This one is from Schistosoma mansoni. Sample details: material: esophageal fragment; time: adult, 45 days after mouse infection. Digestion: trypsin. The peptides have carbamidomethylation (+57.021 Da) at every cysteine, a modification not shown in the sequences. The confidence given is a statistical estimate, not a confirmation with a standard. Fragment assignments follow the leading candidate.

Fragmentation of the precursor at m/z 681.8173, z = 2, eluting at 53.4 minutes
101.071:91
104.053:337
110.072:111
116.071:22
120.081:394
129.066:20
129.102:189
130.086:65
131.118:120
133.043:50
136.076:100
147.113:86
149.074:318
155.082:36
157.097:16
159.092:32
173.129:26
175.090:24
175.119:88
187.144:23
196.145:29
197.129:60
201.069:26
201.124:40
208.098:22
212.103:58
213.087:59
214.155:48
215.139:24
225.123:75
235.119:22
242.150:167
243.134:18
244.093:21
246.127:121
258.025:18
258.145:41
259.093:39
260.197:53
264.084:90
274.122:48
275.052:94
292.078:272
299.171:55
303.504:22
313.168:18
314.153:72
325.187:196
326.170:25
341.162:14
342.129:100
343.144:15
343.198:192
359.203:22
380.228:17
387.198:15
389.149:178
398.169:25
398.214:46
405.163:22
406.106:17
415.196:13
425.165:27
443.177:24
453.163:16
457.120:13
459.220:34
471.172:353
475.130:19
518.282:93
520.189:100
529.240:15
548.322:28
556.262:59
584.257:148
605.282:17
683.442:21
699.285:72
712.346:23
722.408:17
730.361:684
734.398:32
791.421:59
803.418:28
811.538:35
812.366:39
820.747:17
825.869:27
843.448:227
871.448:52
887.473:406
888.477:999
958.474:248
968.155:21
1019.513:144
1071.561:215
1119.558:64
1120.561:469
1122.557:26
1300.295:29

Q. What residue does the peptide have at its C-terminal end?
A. Lysine (K).

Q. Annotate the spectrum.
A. M immonium (104.05), y1-18 (129.10), y1-17 (130.09), C(cam) immonium (133.04), y1 (147.11), y2 (260.20), a2 (264.08), b2 (292.08), int(DIP) (326.17), int(PDE) (342.13), int(CLD) (389.15), b3 (405.16), int(PDEE) (471.17), y4 (518.28), b4 (520.19), int(PDEEI) (584.26), y6-18 (712.35), y6 (730.36), y7 (843.45), y8 (958.47), y9 (1071.56)

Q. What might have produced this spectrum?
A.
1) MCLDIPDEEIK	firm

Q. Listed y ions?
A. y1, y2, y4, y6, y7, y8 and y9.

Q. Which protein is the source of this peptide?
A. Putative heat shock protein (A0A3Q0KHG3), residues 681 to 691 (not unique: other genes encoding it, 1).